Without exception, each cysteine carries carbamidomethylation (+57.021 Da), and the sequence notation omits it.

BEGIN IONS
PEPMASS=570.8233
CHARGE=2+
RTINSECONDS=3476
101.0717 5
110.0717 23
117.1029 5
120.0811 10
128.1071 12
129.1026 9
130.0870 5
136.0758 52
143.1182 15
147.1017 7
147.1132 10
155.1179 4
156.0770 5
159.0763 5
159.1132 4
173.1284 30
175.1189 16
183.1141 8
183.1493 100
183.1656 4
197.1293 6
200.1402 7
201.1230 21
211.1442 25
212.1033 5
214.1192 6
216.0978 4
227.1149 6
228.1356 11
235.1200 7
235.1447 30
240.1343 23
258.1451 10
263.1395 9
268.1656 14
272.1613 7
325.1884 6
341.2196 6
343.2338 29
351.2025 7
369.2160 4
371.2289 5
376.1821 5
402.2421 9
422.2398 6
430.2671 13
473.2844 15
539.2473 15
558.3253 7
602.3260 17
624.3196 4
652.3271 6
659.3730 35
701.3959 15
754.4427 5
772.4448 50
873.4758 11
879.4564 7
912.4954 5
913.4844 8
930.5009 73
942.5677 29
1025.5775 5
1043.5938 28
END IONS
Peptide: PLGTAVEALNR (99%)
Calculated mass: 1139.6299 Da
Intensity explained: 42%
Cleavages seen: 9 of 10
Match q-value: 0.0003
Source protein: Cilia- and flagella-associated protein 46 (CFAP46, A8ICS9)
Position in protein: 1114-1124
Species: Chlamydomonas reinhardtii
Neutral mass: 1139.632 Da
Matched peaks: y1 175.1189, y3 402.2421, y4 473.2844, y5 602.3260, y6 701.3959, y6(2+) 351.2025, y8 873.4758, y9 930.5009, y10 1043.5938, b2 211.1442, b3 268.1656, b4 369.2160, y9-H2O 912.4954, y9-NH3 913.4844, y10-H2O 1025.5775, b5-H2O 422.2398, a2 183.1493, a4 341.2196, internal GT 159.0763, internal LN-CO 200.1402, internal LN 228.1356, internal LGT 272.1613

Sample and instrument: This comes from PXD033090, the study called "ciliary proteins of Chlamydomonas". Derived from Chlamydomonas reinhardtii. Peptides were produced with trypsin as the protease. Data were collected with HCD fragmentation on Q Exactive HF.